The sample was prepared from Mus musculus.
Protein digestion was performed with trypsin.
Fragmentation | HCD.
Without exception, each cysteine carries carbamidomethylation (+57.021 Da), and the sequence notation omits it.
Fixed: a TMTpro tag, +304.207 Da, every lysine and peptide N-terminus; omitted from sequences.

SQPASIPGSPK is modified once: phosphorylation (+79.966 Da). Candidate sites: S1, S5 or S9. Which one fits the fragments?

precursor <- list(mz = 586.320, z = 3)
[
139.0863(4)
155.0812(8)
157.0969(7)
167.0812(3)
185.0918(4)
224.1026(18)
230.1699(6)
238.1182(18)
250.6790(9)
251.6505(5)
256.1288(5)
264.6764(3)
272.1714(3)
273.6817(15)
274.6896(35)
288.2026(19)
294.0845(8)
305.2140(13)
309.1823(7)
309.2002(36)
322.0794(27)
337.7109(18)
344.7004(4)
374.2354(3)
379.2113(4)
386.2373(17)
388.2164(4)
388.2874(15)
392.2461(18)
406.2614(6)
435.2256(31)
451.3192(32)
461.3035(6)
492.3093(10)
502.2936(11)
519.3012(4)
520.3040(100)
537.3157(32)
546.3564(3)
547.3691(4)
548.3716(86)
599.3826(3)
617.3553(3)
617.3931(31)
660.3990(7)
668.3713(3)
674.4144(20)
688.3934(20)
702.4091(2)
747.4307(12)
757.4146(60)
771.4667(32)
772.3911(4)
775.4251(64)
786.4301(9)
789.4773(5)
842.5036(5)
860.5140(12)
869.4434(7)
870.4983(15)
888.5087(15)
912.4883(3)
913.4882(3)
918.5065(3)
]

S9 carries the modification: SQPASIPGS(+79.97)PK. Take y5^2 at 435.2256, b5 at 775.4251 and b6 at 888.5087: this evidence fits S9 and not S5. Fits S9, not S1: y5^2 at 435.2256, b2 at 520.3040 and b5 at 775.4251.

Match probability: 0.99
Fragment annotation:
155.0812: PG internal
238.1182: PAS-H2O internal
256.1288: PAS internal
274.6896: y2^2
305.2140: whole tag
309.2002: y3-H3PO4^2
322.0794: PGS(+79.97) internal
337.7109: y4-H3PO4^2
386.2373: y5-H3PO4^2
392.2461: b1
435.2256: y5^2
451.3192: y1
492.3093: a2
502.2936: b2-H2O
520.3040: b2
548.3716: y2
617.3553: b3
617.3931: y3-H3PO4
660.3990: a4
674.4144: y4-H3PO4
688.3934: b4
747.4307: a5
757.4146: b5-H2O
771.4667: y5-H3PO4
772.3911: y4
775.4251: b5
860.5140: a6
869.4434: y5
870.4983: b6-H2O
888.5087: b6